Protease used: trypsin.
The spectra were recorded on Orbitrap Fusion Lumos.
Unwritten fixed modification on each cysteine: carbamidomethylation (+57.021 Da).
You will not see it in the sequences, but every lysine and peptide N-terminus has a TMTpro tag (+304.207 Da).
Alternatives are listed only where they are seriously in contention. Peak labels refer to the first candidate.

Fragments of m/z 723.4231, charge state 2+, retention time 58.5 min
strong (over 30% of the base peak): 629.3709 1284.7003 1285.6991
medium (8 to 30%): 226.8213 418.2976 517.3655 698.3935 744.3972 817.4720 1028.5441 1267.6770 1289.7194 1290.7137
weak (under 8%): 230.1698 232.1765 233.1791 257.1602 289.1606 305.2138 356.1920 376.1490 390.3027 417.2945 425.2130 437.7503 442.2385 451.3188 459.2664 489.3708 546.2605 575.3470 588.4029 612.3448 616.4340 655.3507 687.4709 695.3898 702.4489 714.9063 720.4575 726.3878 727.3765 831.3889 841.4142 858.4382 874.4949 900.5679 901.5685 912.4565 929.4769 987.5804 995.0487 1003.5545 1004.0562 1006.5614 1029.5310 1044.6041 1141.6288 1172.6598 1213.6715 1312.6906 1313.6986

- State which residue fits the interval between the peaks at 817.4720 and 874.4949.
  Between the peaks lies a gap of 57.0229, matching glycine (G), for which the residue mass is 57.0215.

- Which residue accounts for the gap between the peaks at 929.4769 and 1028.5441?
  Observed difference: 99.0672. Matching residue: valine (V). Residue mass: 99.0684.

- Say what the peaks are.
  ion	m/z
y4	459.2664
y6	629.3709
y7	744.3972
y8	858.4382
y9	929.4769
y10	1028.5441
b1	418.2976
b2	517.3655
b3	588.4029
b4	702.4489
b5	817.4720
b6	874.4949
b7	987.5804
b8	1044.6041
b9	1172.6598
y2-NH3	257.1602
y4-NH3	442.2385
y6-NH3	612.3448
y7-NH3	727.3765
y8-NH3	841.4142
y9-NH3	912.4565
a1	390.3027
a2	489.3708
precursor-NH3^2	714.9063
internal GLGQ	356.1920
cleaved tag	305.2138

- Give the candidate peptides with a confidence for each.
  1) LVANN[Deamidated]GLGQVR [very high, 99%]